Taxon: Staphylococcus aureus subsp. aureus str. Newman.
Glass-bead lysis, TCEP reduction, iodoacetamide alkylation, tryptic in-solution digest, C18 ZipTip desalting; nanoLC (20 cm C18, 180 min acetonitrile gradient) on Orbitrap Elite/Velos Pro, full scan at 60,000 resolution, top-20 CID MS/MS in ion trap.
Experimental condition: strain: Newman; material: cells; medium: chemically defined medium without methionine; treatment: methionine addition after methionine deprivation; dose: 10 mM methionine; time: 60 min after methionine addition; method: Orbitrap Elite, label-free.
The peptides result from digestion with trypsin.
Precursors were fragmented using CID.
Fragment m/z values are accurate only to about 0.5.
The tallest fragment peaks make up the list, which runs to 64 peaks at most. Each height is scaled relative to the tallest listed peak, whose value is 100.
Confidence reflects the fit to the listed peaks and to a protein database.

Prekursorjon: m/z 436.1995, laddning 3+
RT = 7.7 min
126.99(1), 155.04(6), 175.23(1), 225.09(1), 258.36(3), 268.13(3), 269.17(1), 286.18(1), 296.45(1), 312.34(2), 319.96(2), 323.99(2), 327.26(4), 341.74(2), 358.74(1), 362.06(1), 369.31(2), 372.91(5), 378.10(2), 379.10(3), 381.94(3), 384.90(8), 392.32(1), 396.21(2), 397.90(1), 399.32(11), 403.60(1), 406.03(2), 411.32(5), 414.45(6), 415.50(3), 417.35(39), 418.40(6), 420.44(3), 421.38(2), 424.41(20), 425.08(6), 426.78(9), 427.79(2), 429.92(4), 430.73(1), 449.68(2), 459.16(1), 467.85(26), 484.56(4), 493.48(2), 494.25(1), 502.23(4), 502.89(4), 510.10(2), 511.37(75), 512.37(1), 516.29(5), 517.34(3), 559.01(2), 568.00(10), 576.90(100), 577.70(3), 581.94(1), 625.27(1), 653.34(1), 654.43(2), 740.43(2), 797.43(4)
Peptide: GPMSHGSHFH(cam)R
Est. probability: 60%
Other candidates: GPMSHGSH(cam)FHR (confidence 10%)
The doubt is over which residue is modified.
Fragment ions (best match): 516.29 (y3); 797.43 (y6); 399.32 (y6 2+); 467.85 (y7 2+); 511.37 (y8 2+); 576.90 (y9 2+); 384.90 (y9 3+); 417.35 (y10 3+); 155.04 (b2); 510.10 (b5); 396.21 (b8 2+); 568.00 (y9-H2O 2+); 268.13 (b3-H2O)